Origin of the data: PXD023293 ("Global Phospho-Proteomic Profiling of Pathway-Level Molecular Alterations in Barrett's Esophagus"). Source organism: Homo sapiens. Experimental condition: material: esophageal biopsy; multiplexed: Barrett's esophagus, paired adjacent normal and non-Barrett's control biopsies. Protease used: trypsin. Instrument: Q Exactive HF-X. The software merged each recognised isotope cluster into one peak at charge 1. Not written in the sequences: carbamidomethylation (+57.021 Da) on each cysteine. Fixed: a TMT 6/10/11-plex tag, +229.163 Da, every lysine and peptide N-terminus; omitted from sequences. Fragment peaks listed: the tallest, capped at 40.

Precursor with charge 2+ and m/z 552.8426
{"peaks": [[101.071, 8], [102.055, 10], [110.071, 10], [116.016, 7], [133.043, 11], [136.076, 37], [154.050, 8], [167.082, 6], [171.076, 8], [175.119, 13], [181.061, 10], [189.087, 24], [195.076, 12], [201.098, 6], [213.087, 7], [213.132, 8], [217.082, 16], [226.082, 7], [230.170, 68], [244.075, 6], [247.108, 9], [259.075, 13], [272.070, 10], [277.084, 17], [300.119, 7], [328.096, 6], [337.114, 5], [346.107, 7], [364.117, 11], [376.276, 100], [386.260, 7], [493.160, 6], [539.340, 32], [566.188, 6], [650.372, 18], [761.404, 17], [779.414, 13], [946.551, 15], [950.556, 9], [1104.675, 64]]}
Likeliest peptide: AGQAATK
Chance of being right: 60%
Measured neutral mass: 1103.671 Da
Assignments: 376.28 [y1]; 1104.68 [prec]; 101.07 [Q immonium]; 230.17 [intact tag]